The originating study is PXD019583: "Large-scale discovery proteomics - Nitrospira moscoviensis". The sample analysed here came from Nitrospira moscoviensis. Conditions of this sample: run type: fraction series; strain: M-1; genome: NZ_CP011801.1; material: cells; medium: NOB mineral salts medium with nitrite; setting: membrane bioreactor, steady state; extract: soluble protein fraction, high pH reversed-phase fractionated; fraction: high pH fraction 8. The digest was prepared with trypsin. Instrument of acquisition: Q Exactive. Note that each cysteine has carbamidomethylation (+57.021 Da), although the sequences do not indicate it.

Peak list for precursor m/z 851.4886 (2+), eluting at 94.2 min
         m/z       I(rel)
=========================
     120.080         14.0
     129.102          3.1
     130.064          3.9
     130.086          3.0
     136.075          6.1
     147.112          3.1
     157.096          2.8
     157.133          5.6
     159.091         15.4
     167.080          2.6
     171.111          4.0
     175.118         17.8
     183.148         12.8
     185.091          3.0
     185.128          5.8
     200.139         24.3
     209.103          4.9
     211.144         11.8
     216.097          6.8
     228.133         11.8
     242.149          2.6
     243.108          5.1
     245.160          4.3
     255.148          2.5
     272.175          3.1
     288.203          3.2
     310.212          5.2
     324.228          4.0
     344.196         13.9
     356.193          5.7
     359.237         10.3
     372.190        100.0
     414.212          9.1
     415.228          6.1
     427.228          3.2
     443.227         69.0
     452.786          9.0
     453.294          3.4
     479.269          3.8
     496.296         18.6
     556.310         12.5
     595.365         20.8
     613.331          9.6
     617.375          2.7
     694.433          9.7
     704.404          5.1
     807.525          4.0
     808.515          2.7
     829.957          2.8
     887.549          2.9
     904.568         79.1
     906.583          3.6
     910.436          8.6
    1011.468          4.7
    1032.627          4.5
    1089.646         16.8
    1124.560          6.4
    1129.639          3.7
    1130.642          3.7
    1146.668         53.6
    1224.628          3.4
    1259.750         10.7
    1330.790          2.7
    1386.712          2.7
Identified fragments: y1 = 175.118, y2 = 288.203, y3 = 359.237, y4 = 496.296, y5 = 595.365, y6 = 694.433, y8 = 904.568, y8++ = 452.786, y9 = 1032.627, y10 = 1089.646, y11 = 1146.668, y12 = 1259.750, y13 = 1330.790, b3 = 372.190, b4 = 443.227, b5 = 556.310, b6 = 613.331, y4-NH3 = 479.269, y8-NH3 = 887.549, y11-NH3 = 1129.639, a3 = 344.196, internal-LA-CO = 157.133, internal-LG = 171.111, internal-PL-CO = 183.148, internal-LA = 185.128, internal-HA = 209.103, internal-PL = 211.144, internal-LGG = 228.133, internal-ALG = 242.149, internal-GGQ = 243.108, internal-PLV = 310.212, internal-LGGQ = 356.193, internal-PLVVHA = 617.375, imm. F = 120.080, y11-NH3 isotope = 1130.642
Match: [Gln->pyro-Glu]-QFLALGGQPLVVHALR (firm)
Chemical formula: C80H128N22O19
Calculated monoisotopic mass: 1700.9726 Da
Precursor error: -5.9 ppm
Share of listed intensity explained: 79%
Protein: 2-C-methyl-D-erythritol 4-phosphate cytidylyltransferase (ispD, A0A0K2GGX3)
Residues: 8-23
Organism: Nitrospira moscoviensis
Measured neutral mass: 1700.963 Da
Order not fixed by the main ion series: Q1-L3, P9-L10